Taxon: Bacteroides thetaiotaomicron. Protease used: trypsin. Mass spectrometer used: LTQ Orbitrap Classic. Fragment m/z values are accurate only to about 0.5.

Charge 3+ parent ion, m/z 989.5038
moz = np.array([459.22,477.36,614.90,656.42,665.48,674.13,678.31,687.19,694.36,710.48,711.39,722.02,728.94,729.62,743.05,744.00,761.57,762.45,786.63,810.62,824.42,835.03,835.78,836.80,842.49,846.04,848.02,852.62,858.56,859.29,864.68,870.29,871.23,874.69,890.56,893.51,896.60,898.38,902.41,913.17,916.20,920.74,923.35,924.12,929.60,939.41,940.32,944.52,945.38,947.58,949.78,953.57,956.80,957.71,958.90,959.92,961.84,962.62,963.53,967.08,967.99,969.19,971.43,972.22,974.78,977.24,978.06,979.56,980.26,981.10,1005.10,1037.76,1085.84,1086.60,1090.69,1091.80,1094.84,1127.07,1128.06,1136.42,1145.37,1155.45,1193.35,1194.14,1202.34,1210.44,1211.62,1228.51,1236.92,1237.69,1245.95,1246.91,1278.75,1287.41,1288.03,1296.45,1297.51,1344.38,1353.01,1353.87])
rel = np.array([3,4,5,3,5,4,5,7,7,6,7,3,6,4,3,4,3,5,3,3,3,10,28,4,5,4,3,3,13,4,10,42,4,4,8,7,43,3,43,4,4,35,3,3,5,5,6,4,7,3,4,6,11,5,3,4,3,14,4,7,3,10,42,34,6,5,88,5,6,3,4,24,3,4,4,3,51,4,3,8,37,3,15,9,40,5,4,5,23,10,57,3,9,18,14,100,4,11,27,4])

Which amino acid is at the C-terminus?
It is lysine (K).

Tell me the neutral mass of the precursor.
Result 2965.490 Da; calc: (m/z − 1.00728) × 3.

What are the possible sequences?
VYLTSNTNSFTPAQITNLNTSKYNFK - confident

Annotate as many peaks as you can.
- y23 2+, 1296.45
- y22 2+, 1245.95
- y19 2+, 1094.84
- y24 3+, 902.41
- y15 2+ or b16 2+, 870.29
- y21 2+, 1202.34
- y20 2+, 1145.37
- y16 2+, 920.74
- y24 2+, 1353.01
- y18 2+, 1037.76
- y23-H2O 2+, 1287.41
- y21-H2O 2+, 1193.35
- y25 3+, 956.80
- y23 3+, 864.68
- b8, 893.51
- b6, 678.31
- b4, 477.36

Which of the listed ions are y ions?
y16, y18, y19, y20, y21, y22, y23, y24 and y25.

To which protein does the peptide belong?
DUF4465 domain-containing protein (BT_1491, Q8A7N3), residues 112 to 137.

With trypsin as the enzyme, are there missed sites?
1, on the C-terminal side of K22.